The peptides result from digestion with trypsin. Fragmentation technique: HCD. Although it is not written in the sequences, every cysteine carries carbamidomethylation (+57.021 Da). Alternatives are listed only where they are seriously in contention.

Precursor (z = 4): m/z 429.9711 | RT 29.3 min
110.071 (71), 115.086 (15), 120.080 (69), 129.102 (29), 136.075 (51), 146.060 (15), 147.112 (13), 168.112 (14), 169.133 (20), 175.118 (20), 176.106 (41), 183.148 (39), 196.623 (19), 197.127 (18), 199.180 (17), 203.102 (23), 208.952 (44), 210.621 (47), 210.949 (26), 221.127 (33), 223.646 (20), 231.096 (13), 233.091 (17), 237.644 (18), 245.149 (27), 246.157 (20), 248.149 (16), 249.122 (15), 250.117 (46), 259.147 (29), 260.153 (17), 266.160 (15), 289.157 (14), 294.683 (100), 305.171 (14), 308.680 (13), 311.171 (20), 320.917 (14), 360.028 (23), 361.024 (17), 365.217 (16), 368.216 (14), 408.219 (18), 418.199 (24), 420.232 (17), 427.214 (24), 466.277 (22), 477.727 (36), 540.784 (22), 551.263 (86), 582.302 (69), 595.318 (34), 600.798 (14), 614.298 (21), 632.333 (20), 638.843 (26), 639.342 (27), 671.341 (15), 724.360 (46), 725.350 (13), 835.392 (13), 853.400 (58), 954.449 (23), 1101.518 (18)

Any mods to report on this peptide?
Yes. The peptide carries the following: deamidation on Q9.

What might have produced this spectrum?
HKGPPVFTQ(+0.98)EERYK 99%

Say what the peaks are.
110.071 -> imm. H; 120.080 -> imm. F; 129.102 -> y1-H2O; 136.075 -> imm. Y; 147.112 -> y1; 169.133 -> int. PV-CO; 197.127 -> int. PV; 203.102 -> int. TQ(+0.98)-CO; 210.621 -> b4^2+; 221.127 -> int. FT-CO; 231.096 -> int. TQ(+0.98); 248.149 -> b2-H2O; 249.122 -> int. FT; 259.147 -> b5^2+; 266.160 -> b2; 289.157 -> y4-H2O^2+; 305.171 -> b3-H2O; 308.680 -> b6^2+; 418.199 -> y6-H2O^2+; 420.232 -> b4; 466.277 -> y3; 477.727 -> y7^2+; 551.263 -> y8^2+; 595.318 -> y4; 600.798 -> y9^2+; 671.341 -> int. PPVFTQ(+0.98); 724.360 -> y5; 835.392 -> y6-H2O; 853.400 -> y6; 954.449 -> y7; 1101.518 -> y8

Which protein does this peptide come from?
Ethanolamine-phosphate cytidylyltransferase (PCYT2, Q99447), residues 65 to 78.

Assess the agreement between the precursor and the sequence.
Against the calculated m/z of 429.9731, the error is -4.5 ppm.